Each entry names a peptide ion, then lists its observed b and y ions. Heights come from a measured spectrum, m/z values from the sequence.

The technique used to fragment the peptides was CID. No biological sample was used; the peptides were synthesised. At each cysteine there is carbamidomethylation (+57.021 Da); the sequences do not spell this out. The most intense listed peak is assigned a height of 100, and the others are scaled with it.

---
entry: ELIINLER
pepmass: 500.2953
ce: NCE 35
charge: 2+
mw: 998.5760
x: [175.119, 243.134, 304.162, 322.690, 356.218, 379.232, 417.246, 435.774, 469.302, 531.289, 583.345, 644.373, 696.429, 757.457, 825.472, 870.541]
h: [6, 14, 22, 2, 9, 18, 24, 1, 4, 100, 1, 64, 2, 24, 1, 1]
assignment: ["y1", "b2", "y2", "y5^2", "b3", "y6^2", "y3", "y7^2", "b4", "y4", "b5", "y5", "b6", "y6", "b7", "y7"]

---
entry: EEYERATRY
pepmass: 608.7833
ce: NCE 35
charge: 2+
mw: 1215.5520
x: [182.081, 259.092, 333.688, 338.182, 354.153, 398.209, 422.156, 439.230, 440.196, 479.741, 510.267, 518.246, 544.262, 551.198, 666.368, 707.299, 778.337, 795.411, 879.384, 1035.485, 1087.517]
h: [2, 3, 34, 4, 1, 20, 3, 10, 2, 100, 24, 80, 78, 2, 3, 7, 15, 1, 4, 1, 1]
assignment: ["y1", "b2", "y5^2", "y2", "b5^2", "y6^2", "b3", "y3", "b7^2", "y7^2", "y4", "b8^2", "y8^2", "b4", "y5", "b5", "b6", "y6", "b7", "b8", "y8"]

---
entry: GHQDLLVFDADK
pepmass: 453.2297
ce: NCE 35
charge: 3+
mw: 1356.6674
x: [147.113, 167.092, 195.088, 219.590, 262.140, 276.132, 298.140, 332.674, 333.177, 347.674, 382.208, 404.216, 438.173, 448.204, 513.256, 518.271, 548.775, 551.257, 582.301, 595.272, 606.288, 664.341, 694.341, 763.410, 807.425]
h: [1, 1, 1, 1, 17, 4, 31, 59, 59, 75, 85, 19, 3, 10, 5, 1, 4, 26, 1, 100, 4, 52, 62, 17, 5]
assignment: ["y1", "y3^2", "b2", "b4^2", "y2", "b5^2", "y5^2", "b6^2", "y3", "y6^2", "b7^2", "y7^2", "b4", "y4", "b9^2", "y9^2", "b10^2", "b5", "y10^2", "y5", "b11^2", "b6", "y6", "b7", "y7"]

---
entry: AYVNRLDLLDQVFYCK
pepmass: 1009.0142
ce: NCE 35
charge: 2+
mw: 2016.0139
x: [307.143, 334.176, 448.219, 470.207, 473.261, 529.803, 536.760, 587.317, 593.302, 604.320, 617.275, 651.346, 700.880, 707.358, 716.344, 717.404, 774.414, 785.408, 832.431, 842.430, 844.402, 855.946, 891.964, 935.961, 945.515, 959.429, 973.496, 1058.599, 1072.513, 1173.626, 1185.597, 1300.624, 1301.685, 1400.753, 1413.708, 1547.822, 1569.809, 1683.852, 1710.885, 1782.921, 1870.916]
h: [8, 1, 1, 19, 1, 1, 1, 3, 1, 5, 32, 6, 10, 1, 11, 10, 2, 2, 62, 8, 51, 3, 10, 4, 21, 27, 4, 27, 11, 100, 33, 6, 25, 44, 4, 31, 1, 3, 24, 1, 3]
assignment: ["y2", "b3", "b4", "y3", "b8^2", "b9^2", "y8^2", "b10^2", "y9^2", "b5", "y4", "b11^2", "b12^2", "y11^2", "y5", "b6", "b13^2", "y12^2", "b7", "y13^2", "y6", "b14^2", "y14^2", "b15^2", "b8", "y7", "y15^2", "b9", "y8", "b10", "y9", "y10", "b11", "b12", "y11", "b13", "y12", "y13", "b14", "y14", "b15"]

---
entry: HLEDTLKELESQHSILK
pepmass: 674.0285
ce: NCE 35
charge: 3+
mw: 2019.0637
x: [248.114, 251.150, 260.197, 299.190, 355.179, 363.219, 373.281, 380.193, 419.227, 460.313, 471.256, 483.748, 495.220, 540.290, 592.320, 596.267, 597.372, 604.812, 656.367, 709.352, 712.357, 712.909, 725.430, 763.433, 780.886, 812.462, 820.946, 824.402, 837.446, 880.944, 885.468, 937.486, 941.505, 942.010, 966.489, 1054.589, 1079.573, 1183.632, 1208.616, 1311.727, 1423.706, 1424.811]
h: [1, 18, 6, 2, 4, 1, 5, 2, 1, 9, 3, 8, 12, 13, 12, 9, 13, 9, 100, 22, 3, 3, 6, 15, 3, 28, 6, 9, 10, 22, 70, 28, 34, 34, 4, 16, 3, 7, 1, 1, 1, 1]
assignment: ["b4^2", "b2", "y2", "y5^2", "b6^2", "y6^2", "y3", "b3", "b7^2", "y4", "y8^2", "b8^2", "b4", "b9^2", "y10^2", "b5", "y5", "b10^2", "y11^2", "b6", "b12^2", "y12^2", "y6", "y13^2", "b13^2", "y7", "y14^2", "b14^2", "b7", "b15^2", "y15^2", "b16^2", "y8", "y16^2", "b8", "y9", "b9", "y10", "b10", "y11", "b12", "y12"]

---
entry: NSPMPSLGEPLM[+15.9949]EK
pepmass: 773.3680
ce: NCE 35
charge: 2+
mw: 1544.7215
x: [276.155, 299.135, 410.199, 423.191, 430.175, 510.258, 527.228, 536.275, 558.784, 614.260, 624.304, 633.328, 672.831, 716.347, 727.344, 762.370, 784.366, 819.392, 913.408, 932.476, 1010.461, 1019.508, 1116.561, 1123.545, 1247.601, 1270.581, 1344.654, 1399.623]
h: [1, 1, 1, 1, 5, 1, 1, 1, 15, 1, 1, 13, 100, 7, 4, 2, 1, 14, 6, 3, 1, 2, 48, 1, 1, 1, 5, 1]
assignment: ["y2", "b3", "y7^2", "y3", "b4", "y9^2", "b5", "y4", "y10^2", "b6", "y11^2", "y5", "y12^2", "y13^2", "b7", "y6", "b8", "y7", "b9", "y8", "b10", "y9", "y10", "b11", "y11", "b12", "y12", "b13"]

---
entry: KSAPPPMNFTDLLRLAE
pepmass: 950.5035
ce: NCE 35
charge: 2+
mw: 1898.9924
x: [287.171, 332.182, 384.224, 412.210, 481.277, 488.283, 536.268, 539.301, 578.330, 596.322, 601.367, 650.324, 709.370, 710.369, 714.451, 758.895, 784.916, 807.421, 823.413, 829.478, 841.458, 842.940, 876.977, 886.456, 930.525, 970.482, 1071.529, 1077.594, 1186.556, 1191.637, 1299.640, 1322.677, 1412.724, 1419.730, 1516.783, 1568.825, 1613.836, 1684.873, 1771.905]
h: [1, 1, 1, 1, 1, 2, 1, 1, 1, 1, 2, 1, 1, 3, 17, 25, 4, 100, 1, 2, 3, 9, 5, 3, 3, 1, 1, 4, 9, 4, 1, 2, 1, 10, 11, 1, 8, 1, 2]
assignment: ["b3", "y3", "b4", "b8^2", "b5", "y4", "b10^2", "y9^2", "b6", "y10^2", "y5", "b12^2", "b7", "y12^2", "y6", "y13^2", "b14^2", "y14^2", "b8", "y7", "b15^2", "y15^2", "b16^2", "y16^2", "y8", "b9", "b10", "y9", "b11", "y10", "b12", "y11", "b13", "y12", "y13", "b14", "y14", "y15", "y16"]

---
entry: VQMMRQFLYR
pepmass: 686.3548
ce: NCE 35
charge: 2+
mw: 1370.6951
x: [228.134, 323.662, 338.182, 359.175, 387.691, 451.266, 461.225, 490.215, 507.271, 517.767, 572.791, 598.335, 599.299, 636.821, 646.316, 726.393, 774.375, 882.494, 921.443, 1013.535, 1034.527, 1144.575, 1197.591, 1272.634]
h: [27, 1, 23, 15, 3, 23, 4, 6, 15, 4, 19, 43, 16, 23, 45, 56, 17, 5, 34, 2, 95, 6, 100, 1]
assignment: ["b2", "b5^2", "y2", "b3", "b6^2", "y3", "b7^2", "b4", "y7^2", "b8^2", "y8^2", "y4", "b9^2", "y9^2", "b5", "y5", "b6", "y6", "b7", "y7", "b8", "y8", "b9", "y9"]

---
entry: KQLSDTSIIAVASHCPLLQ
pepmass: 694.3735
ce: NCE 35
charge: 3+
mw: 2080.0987
x: [229.142, 257.161, 260.160, 370.245, 373.245, 380.695, 384.197, 437.237, 457.277, 470.297, 493.779, 512.766, 529.298, 548.284, 572.304, 578.832, 614.351, 630.328, 657.867, 673.352, 704.884, 726.396, 760.384, 767.387, 806.412, 812.922, 854.419, 856.438, 873.468, 911.480, 925.456, 968.022, 977.009, 986.552, 1024.524, 1057.589, 1095.562, 1156.657, 1227.694, 1314.726, 1451.785]
h: [1, 1, 3, 1, 1, 1, 1, 1, 1, 2, 1, 1, 1, 1, 1, 2, 2, 3, 3, 2, 1, 4, 1, 1, 6, 1, 3, 1, 1, 38, 1, 100, 2, 1, 1, 1, 1, 1, 1, 1, 1]
assignment: ["b4^2", "b2", "y2", "b3", "y3", "b7^2", "y6^2", "b8^2", "b4", "y4", "b9^2", "y9^2", "b10^2", "y10^2", "b5", "b11^2", "b12^2", "y5", "b13^2", "b6", "y13^2", "b14^2", "b7", "y6", "b15^2", "y15^2", "y7", "y16^2", "b8", "b17^2", "y8", "b18^2", "y18^2", "b9", "y9", "b10", "y10", "b11", "b12", "b13", "b14"]

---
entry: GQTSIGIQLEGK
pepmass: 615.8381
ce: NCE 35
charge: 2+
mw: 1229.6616
x: [186.087, 204.134, 287.135, 333.177, 344.205, 374.167, 429.258, 446.261, 472.774, 487.251, 523.298, 544.273, 574.320, 587.327, 657.357, 687.404, 744.425, 785.415, 857.509, 898.499, 944.541, 1027.542, 1045.589, 1084.563]
h: [5, 7, 7, 7, 1, 3, 1, 14, 1, 24, 12, 3, 25, 3, 9, 13, 100, 6, 18, 8, 33, 18, 37, 10]
assignment: ["b2", "y2", "b3", "y3", "y6^2", "b4", "y8^2", "y4", "y9^2", "b5", "y10^2", "b6", "y5", "y11^2", "b7", "y6", "y7", "b8", "y8", "b9", "y9", "b10", "y10", "b11"]

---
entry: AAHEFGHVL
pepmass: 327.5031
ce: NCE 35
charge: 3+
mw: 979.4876
x: [132.102, 140.574, 143.081, 184.618, 205.095, 213.129, 231.170, 278.629, 280.140, 286.663, 307.140, 351.184, 368.229, 375.670, 409.183, 419.714, 425.204, 425.251, 455.233, 556.251, 572.319, 613.273, 701.362, 750.332]
h: [5, 1, 2, 1, 1, 1, 5, 1, 4, 1, 1, 1, 1, 24, 1, 21, 34, 34, 100, 1, 2, 1, 1, 1]
assignment: ["y1", "b3^2", "b2", "y3^2", "b4^2", "y4^2", "y2", "b5^2", "b3", "y5^2", "b6^2", "y6^2", "y3", "b7^2", "b4", "y7^2", "b8^2", "y4", "y8^2", "b5", "y5", "b6", "y6", "b7"]

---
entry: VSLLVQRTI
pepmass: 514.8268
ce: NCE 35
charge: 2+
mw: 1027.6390
x: [187.108, 233.150, 259.158, 300.192, 308.692, 365.235, 389.251, 398.756, 413.276, 421.777, 449.279, 465.293, 512.344, 517.309, 616.378, 640.403, 729.462, 796.504, 842.546, 897.552, 929.578]
h: [8, 15, 1, 16, 2, 2, 36, 11, 49, 37, 28, 6, 1, 1, 100, 10, 38, 25, 15, 5, 4]
assignment: ["b2", "y2", "y4^2", "b3", "y5^2", "y6^2", "y3", "b7^2", "b4", "y7^2", "b8^2", "y8^2", "b5", "y4", "y5", "b6", "y6", "b7", "y7", "b8", "y8"]

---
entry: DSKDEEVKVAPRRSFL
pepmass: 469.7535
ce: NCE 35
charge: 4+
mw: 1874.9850
x: [132.102, 166.084, 203.066, 223.598, 259.157, 261.655, 279.170, 282.836, 288.119, 311.150, 315.859, 331.161, 344.173, 358.557, 366.202, 367.852, 388.232, 391.580, 400.203, 402.175, 423.751, 434.594, 446.188, 452.237, 473.285, 477.609, 504.271, 515.756, 515.951, 522.303, 533.281, 537.333, 551.275, 558.649, 575.231, 582.304, 586.867, 587.660, 651.388, 678.405, 704.273, 715.909, 773.423, 775.457, 803.342, 837.470, 931.437, 1101.542, 1172.726]
h: [1, 1, 2, 1, 1, 1, 1, 1, 1, 1, 1, 2, 1, 3, 1, 1, 3, 100, 2, 1, 8, 8, 13, 7, 11, 10, 1, 26, 26, 3, 1, 34, 2, 35, 4, 8, 11, 18, 5, 1, 14, 2, 7, 1, 1, 1, 1, 1, 1]
assignment: ["y1", "b3^2", "b2", "b4^2", "y6^3", "y4^2", "y2", "y7^3", "b5^2", "b8^3", "y8^3", "b3", "b9^3", "y9^3", "y3", "b10^3", "y6^2", "y10^3", "b11^3", "b7^2", "y7^2", "y11^3", "b4", "b12^3", "y8^2", "y12^3", "b13^3", "b9^2", "y13^3", "y4", "b14^3", "y9^2", "b10^2", "y14^3", "b5", "b15^3", "y10^2", "y15^3", "y11^2", "y5", "b6", "y12^2", "y13^2", "y6", "b7", "y14^2", "b8", "b10", "y10"]